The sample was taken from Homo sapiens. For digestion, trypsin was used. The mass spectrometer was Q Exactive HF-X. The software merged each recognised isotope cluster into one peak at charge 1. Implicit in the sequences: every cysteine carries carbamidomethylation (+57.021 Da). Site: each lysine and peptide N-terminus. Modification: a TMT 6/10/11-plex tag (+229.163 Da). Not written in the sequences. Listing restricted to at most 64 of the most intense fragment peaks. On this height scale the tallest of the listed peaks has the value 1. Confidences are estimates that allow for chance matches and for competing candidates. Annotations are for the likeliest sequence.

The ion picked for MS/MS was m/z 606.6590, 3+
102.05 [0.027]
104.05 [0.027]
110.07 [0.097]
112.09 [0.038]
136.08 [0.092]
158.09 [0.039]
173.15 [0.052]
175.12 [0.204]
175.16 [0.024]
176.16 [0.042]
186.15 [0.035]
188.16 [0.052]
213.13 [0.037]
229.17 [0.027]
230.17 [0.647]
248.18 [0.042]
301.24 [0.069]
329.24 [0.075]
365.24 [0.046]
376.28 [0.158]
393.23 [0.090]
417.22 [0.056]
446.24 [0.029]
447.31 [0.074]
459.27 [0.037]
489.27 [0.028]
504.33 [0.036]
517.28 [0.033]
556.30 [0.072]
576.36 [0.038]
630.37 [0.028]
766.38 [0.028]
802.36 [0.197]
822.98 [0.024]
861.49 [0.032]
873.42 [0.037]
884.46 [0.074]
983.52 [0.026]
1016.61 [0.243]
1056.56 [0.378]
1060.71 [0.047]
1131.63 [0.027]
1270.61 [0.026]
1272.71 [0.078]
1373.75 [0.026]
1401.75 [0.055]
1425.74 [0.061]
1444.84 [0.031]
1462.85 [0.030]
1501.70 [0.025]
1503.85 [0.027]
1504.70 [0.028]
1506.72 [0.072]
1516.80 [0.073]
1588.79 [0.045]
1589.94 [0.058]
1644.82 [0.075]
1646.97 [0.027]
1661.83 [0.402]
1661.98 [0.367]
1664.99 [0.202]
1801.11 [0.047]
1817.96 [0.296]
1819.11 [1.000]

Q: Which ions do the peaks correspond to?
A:
102.05 → immonium E
104.05 → immonium M
112.09 → immonium R-NH3
136.08 → immonium Y
158.09 → y(1)-NH3
175.12 → y(1)
230.17 → whole tag
365.24 → a(1)
393.23 → b(1)
417.22 → y(3)
556.30 → b(2)
802.36 → b(4)
1016.61 → y(6)
1131.63 → y(7)
1272.71 → b(6)
1373.75 → a(7)
1401.75 → b(7)
1425.74 → y(9)
1817.96 → parent

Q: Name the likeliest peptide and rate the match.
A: YYMDLKENQR (firm, 99%)

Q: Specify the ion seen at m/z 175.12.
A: The peak at m/z 175.12 is assigned to y(1), which represents the last residue (R), charge 1+.

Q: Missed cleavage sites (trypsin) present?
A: 1 in total, after K6.

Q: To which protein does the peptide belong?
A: Transcriptional activator protein Pur-alpha (PURA, Q00577), residues 155 to 164.